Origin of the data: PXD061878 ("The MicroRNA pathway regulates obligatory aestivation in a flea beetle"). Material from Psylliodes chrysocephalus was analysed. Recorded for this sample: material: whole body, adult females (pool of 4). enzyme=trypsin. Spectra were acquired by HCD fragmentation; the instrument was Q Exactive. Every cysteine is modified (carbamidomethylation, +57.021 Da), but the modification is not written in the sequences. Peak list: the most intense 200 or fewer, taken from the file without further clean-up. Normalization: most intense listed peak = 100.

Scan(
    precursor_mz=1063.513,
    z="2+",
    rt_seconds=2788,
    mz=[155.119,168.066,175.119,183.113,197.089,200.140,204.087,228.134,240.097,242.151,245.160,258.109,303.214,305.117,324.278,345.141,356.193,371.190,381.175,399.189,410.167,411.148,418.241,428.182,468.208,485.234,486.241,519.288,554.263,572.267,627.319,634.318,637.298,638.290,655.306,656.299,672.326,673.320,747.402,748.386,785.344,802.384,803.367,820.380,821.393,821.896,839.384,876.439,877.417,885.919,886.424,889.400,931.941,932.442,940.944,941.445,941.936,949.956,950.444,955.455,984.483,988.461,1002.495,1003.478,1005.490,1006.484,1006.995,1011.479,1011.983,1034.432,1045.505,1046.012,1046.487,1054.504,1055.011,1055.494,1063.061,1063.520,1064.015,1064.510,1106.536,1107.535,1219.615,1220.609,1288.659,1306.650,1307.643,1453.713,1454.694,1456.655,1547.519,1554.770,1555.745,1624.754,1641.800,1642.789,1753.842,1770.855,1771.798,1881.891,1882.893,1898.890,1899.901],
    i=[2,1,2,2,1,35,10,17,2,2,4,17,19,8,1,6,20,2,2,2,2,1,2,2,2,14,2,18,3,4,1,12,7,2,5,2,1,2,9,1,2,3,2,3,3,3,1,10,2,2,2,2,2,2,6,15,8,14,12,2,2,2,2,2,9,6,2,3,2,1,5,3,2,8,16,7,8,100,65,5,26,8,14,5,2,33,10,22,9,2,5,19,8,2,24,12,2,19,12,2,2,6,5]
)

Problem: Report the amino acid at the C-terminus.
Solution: Lysine, i.e. K.

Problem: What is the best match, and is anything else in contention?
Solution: NIQESTFSLTEELDTDRK (very strong)

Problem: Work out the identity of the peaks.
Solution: 1063.520 precursor^2 | 1064.015 precursor^2 13C | 200.140 a2 | 1306.650 y11 | 1106.536 y9 | 1641.800 y14 | 1453.713 y12 | 356.193 b3 | 303.214 y2 | 1554.770 y13 | 1770.855 y15 | 519.288 y4 | 228.134 b2 | 258.109 int. QE | 1055.011 precursor-NH3^2 | 941.445 y16-NH3^2 | 1219.615 y10 | 949.956 y16^2 | 485.234 b4 | 634.318 y5 | 876.439 y7 | 1307.643 y11 13C | 1005.490 y8 | 747.402 y6 | 1054.504 precursor-H2O^2 | 1107.535 y9 13C | 940.944 y16-H2O^2 | 345.141 int. QES | 1898.890 y16 | 1899.901 y16 13C | 655.306 b6-H2O | 1220.609 y10 13C | 1064.510 precursor^2 13C2 | 572.267 b5 | 821.393 y14^2 | 802.384 b7-H2O | 820.380 b7 | 554.263 b5-H2O | 821.896 y14^2 13C | 486.241 b4 13C | 468.208 b4-NH3 | 885.919 y15^2 | 1002.495 b9-H2O | 877.417 y15-NH3^2 | 1288.659 y11-H2O | 803.367 b7-NH3 | 1881.891 y16-NH3 | 656.299 b6-NH3 | 242.151 int. IQ | 418.241 y3 | 886.424 y15^2 13C | 1882.893 y16-NH3 13C | 240.097 int. QE-H2O | 889.400 b8-H2O | 988.461 y8-NH3 | 1753.842 y15-NH3 | 673.320 b6 | 371.190 int. IQE | 1624.754 y14-NH3 | 1003.478 b9-NH3

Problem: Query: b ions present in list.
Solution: b2, b3, b4, b5, b6 and b7.